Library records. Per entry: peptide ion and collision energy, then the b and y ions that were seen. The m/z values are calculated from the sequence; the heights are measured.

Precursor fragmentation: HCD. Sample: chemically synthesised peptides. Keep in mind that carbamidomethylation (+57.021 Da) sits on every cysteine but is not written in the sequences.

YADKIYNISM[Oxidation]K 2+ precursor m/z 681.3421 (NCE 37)
147.113  57.6 y(1)
235.108  75.8 b(2)
294.148  63.6 y(2)
350.135  60.6 b(3)
381.180  100.0 y(3)
434.714  6.1 b(7)²⁺
478.230  60.6 b(4)
494.264  21.2 y(4)
506.778  9.1 y(8)²⁺
591.314  87.9 b(5)
599.810  6.1 y(10)²⁺
608.307  33.3 y(5)
754.377  24.2 b(6)
771.371  75.8 y(6)
868.420  30.3 b(7)
884.455  36.4 y(7)
981.504  15.1 b(8)
1012.550  6.1 y(8)
1068.536  6.1 b(9)
1127.577  12.1 y(9)

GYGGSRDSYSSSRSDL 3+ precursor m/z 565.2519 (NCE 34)
132.102  1.0 y(1)
221.092  7.0 b(2)
577.294  5.0 y(5)
664.326  9.0 y(6)
680.310  2.0 y(12)²⁺
680.797  23.0 b(13)²⁺
708.821  10.0 y(13)²⁺
737.332  100.0 y(14)²⁺
751.358  12.0 y(7)
780.327  3.0 b(8)
914.421  1.0 y(8)
1001.453  3.0 y(9)
1116.480  2.0 y(10)

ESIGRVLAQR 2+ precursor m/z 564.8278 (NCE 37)
175.119  100.0 y(1)
217.082  29.0 b(2)
303.178  11.0 y(2)
330.166  2.0 b(3)
371.738  4.0 y(6)²⁺
374.215  28.0 y(3)
387.187  1.0 b(4)
400.248  9.0 y(7)²⁺
456.791  9.0 y(8)²⁺
487.299  34.0 y(4)
500.307  69.0 y(9)²⁺
543.289  14.0 b(5)
586.367  39.0 y(5)
642.357  5.0 b(6)
755.441  11.0 b(7)
799.490  4.0 y(7)
826.478  16.0 b(8)
954.537  18.0 b(9)

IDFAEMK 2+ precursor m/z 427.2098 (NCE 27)
147.113  5.0 y(1)
229.118  27.0 b(2)
278.153  24.0 y(2)
313.154  2.0 y(5)²⁺
376.187  2.0 b(3)
407.196  7.0 y(3)
478.233  18.0 y(4)
625.301  72.0 y(5)
740.328  100.0 y(6)

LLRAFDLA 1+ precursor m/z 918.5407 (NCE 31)
227.175  4.0 b(2)
383.277  11.0 b(3)
601.382  3.0 b(5)
692.373  3.0 y(6)
716.409  100.0 b(6)
829.493  8.0 b(7)

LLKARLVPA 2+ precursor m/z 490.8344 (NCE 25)
187.108  100.0 y(2)
227.175  11.0 b(2)
286.176  2.0 y(3)
377.750  30.0 y(7)²⁺
397.784  20.0 b(7)²⁺
434.292  11.0 y(8)²⁺
446.311  12.0 b(8)²⁺
555.361  2.0 y(5)
626.398  13.0 y(6)
695.493  2.0 b(6)
754.493  25.0 y(7)
794.561  68.0 b(7)
867.577  2.0 y(8)

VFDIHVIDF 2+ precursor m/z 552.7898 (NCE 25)
166.086  62.0 y(1)
247.144  38.0 b(2)
281.113  69.0 y(2)
356.195  6.0 b(6)²⁺
362.171  8.0 b(3)
394.197  3.0 y(3)
470.250  20.0 b(8)²⁺
503.256  5.0 y(8)²⁺
612.314  27.0 b(5)
630.325  11.0 y(5)
711.382  46.0 b(6)
743.409  12.0 y(6)
824.466  59.0 b(7)
858.436  100.0 y(7)
939.493  55.0 b(8)
1005.504  57.0 y(8)

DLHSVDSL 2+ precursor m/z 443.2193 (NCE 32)
110.071  49.0 immonium H
132.102  100.0 y(1)
219.134  47.0 y(2)
229.118  4.0 b(2)
334.161  4.0 y(3)
366.177  89.0 b(3)
377.672  2.0 b(7)²⁺
453.209  61.0 b(4)
552.278  22.0 b(5)
657.320  2.0 y(6)
667.305  60.0 b(6)
754.337  20.0 b(7)

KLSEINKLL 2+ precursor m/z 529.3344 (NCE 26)
132.102  12.5 y(1)
242.186  25.0 b(2)
245.186  50.0 y(2)
463.787  100.0 b(8)²⁺
685.388  37.5 b(6)
813.483  62.5 b(7)
816.483  62.5 y(7)
929.567  37.5 y(8)

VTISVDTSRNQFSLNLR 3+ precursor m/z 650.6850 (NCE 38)
175.119  49.0 y(1)
201.123  49.0 b(2)
288.203  8.0 y(2)
401.239  2.0 b(4)
402.246  8.0 y(3)
515.330  6.0 y(4)
574.320  4.0 y(9)²⁺
602.362  16.0 y(5)
617.836  8.0 y(10)²⁺
668.360  77.0 y(11)²⁺
718.362  4.0 b(13)²⁺
725.873  37.0 y(12)²⁺
749.430  13.0 y(6)
775.408  26.0 y(13)²⁺
818.924  100.0 y(14)²⁺
875.466  48.0 y(15)²⁺
877.489  11.0 y(7)
925.990  18.0 y(16)²⁺
991.532  14.0 y(8)

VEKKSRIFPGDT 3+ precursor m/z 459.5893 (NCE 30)
120.066  100.0 y(1)
229.118  21.0 b(2)
235.092  16.0 y(2)
357.213  2.0 b(3)
364.724  3.0 b(6)²⁺
389.167  8.0 y(4)
403.214  2.0 y(7)²⁺
421.266  3.0 b(7)²⁺
485.308  3.0 b(4)
494.801  49.0 b(8)²⁺
543.327  10.0 b(9)²⁺
571.838  51.0 b(10)²⁺
572.340  36.0 b(5)
574.825  3.0 y(10)²⁺
629.351  91.0 b(11)²⁺
639.346  3.0 y(11)²⁺
728.441  2.0 b(6)
841.525  3.0 b(7)
988.594  11.0 b(8)

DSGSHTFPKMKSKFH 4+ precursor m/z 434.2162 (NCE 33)
156.077  100.0 y(1)
203.066  8.0 b(2)
259.640  2.0 y(4)²⁺
303.145  7.0 y(2)
323.687  2.0 y(5)²⁺
334.857  4.0 y(8)³⁺
389.207  6.0 y(6)²⁺
417.562  1.0 y(10)³⁺
431.240  2.0 y(3)
453.255  4.0 y(7)²⁺
463.248  10.0 y(11)³⁺
501.781  21.0 y(8)²⁺
511.266  19.0 y(13)³⁺
518.272  12.0 y(4)
540.277  15.0 y(14)³⁺
575.315  6.0 y(9)²⁺
625.839  8.0 y(10)²⁺
646.367  8.0 y(5)
694.369  2.0 y(11)²⁺
777.408  6.0 y(6)
1002.555  1.0 y(8)

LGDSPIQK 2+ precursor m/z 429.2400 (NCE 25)
147.113  7.0 y(1)
171.113  23.0 b(2)
275.171  6.0 y(2)
286.140  7.0 b(3)
373.172  3.0 b(4)
388.255  1.0 y(3)
470.225  2.0 b(5)
485.308  17.0 y(4)
572.340  25.0 y(5)
583.309  2.0 b(6)
687.367  42.0 y(6)
711.367  2.0 b(7)
744.389  100.0 y(7)

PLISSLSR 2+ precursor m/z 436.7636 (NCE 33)
175.119  19.0 y(1)
211.144  47.0 b(2)
262.151  2.0 y(2)
324.228  2.0 b(3)
375.235  2.0 y(3)
462.267  9.0 y(4)
549.299  66.0 y(5)
662.383  100.0 y(6)
775.467  48.0 y(7)